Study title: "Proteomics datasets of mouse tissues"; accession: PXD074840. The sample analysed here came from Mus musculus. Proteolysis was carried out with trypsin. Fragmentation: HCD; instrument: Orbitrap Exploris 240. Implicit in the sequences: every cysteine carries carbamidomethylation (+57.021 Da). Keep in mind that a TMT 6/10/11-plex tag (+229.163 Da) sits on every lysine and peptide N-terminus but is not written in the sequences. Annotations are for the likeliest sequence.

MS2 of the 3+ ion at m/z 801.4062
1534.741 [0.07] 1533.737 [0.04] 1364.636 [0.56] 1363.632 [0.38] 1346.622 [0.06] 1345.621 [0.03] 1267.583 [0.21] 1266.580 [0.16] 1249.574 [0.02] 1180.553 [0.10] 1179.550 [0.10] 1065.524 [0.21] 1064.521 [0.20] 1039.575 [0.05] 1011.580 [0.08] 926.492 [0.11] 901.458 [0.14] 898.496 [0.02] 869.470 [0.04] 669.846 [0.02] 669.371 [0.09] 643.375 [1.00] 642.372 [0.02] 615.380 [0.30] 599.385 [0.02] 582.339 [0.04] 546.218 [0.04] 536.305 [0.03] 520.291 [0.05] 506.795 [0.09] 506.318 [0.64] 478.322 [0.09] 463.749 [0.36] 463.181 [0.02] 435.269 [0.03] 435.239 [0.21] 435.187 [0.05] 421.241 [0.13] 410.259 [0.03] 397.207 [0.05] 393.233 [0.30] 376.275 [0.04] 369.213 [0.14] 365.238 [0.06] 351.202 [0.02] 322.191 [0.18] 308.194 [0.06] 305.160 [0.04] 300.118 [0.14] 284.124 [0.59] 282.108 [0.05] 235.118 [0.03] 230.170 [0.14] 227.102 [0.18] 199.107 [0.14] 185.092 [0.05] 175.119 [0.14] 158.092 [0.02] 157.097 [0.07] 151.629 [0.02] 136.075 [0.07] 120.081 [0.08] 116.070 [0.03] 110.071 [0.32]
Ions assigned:
| m/z | ion |
|---|---|
| 175.119 | y1 |
| 435.269 | y3 |
| 582.339 | y4 |
| 669.371 | y5 |
| 901.458 | y7 |
| 1064.521 | y8 |
| 1179.550 | y9 |
| 1266.580 | y10 |
| 1363.632 | y11 |
| 1533.737 | y13 |
| 393.233 | b1 |
| 506.318 | b2 |
| 643.375 | b3 |
| 869.470 | b5 |
| 435.239 | b5 2+ |
| 926.492 | b6 |
| 463.749 | b6 2+ |
| 1039.575 | b7 |
| 520.291 | b7 2+ |
| 669.846 | b10 2+ |
| 158.092 | y1-NH3 |
| 305.160 | y2-NH3 |
| 1345.621 | y11-H2O |
| 365.238 | a1 |
| 478.322 | a2 |
| 615.380 | a3 |
| 898.496 | a6 |
| 1011.580 | a7 |
| 157.097 | int. PS-CO |
| 185.092 | int. PS |
| 199.107 | int. PE-CO |
| 227.102 | int. PE |
| 235.118 | int. HP |
| 282.108 | int. PSD-H2O |
| 284.124 | int. PEG |
| 300.118 | int. PSD |
| 397.207 | int. PEGL |
| 463.181 | int. PSDY |
| 110.071 | immonium H |
| 120.081 | immonium F |
| 136.075 | immonium Y |
| 230.170 | intact tag |
| 1065.524 | y8 13C |
| 1180.553 | y9 13C |
| 1267.583 | y10 13C |
| 1364.636 | y11 13C |
Best candidate: YLHPEGLPSDYTMSFLFR
Confidence: near certain, 99%
Molecular formula: C110[13C]4H165N24[15N]O30S; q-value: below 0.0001; Taxon: Mus musculus; Neutral mass: 2401.197 Da; Order not shown by the fragments: P4-E5, T12-M13, L16-F17